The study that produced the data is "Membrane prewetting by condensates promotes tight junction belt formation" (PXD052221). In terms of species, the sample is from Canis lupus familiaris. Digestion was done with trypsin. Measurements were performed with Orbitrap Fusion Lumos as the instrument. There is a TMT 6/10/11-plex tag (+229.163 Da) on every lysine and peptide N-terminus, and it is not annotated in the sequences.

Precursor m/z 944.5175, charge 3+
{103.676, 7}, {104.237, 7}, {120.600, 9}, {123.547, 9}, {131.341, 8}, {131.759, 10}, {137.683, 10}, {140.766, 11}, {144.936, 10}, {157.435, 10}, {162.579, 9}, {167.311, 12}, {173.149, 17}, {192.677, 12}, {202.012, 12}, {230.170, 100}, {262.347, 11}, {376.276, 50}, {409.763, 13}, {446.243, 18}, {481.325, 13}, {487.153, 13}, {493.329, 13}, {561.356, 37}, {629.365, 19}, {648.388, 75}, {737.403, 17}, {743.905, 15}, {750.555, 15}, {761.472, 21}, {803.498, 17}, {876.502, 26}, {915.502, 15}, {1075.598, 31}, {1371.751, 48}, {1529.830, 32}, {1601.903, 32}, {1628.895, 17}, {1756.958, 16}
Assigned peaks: 230.170 intact tag, 376.276 y1, 446.243 b2, 561.356 y3, 648.388 y4, 761.472 y5, 803.498 b3, 876.502 y6, 1075.598 y8, 1371.751 b8, 1529.830 b10, 1628.895 b11, 1756.958 b12
Peptide matches:
- SEKPLENDTGVQAQDISGQK (high, 99%)
Modified residues: only the fixed ones | Molecular formula: C112[13C]12H206N29[15N]3O42 | Precursor error: +0.9 ppm | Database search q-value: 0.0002 | Neutral mass: 2830.531 Da | Stretches of unproven order: S1-E2, P4-D8, T9-G10, A13-Q14, G18-Q19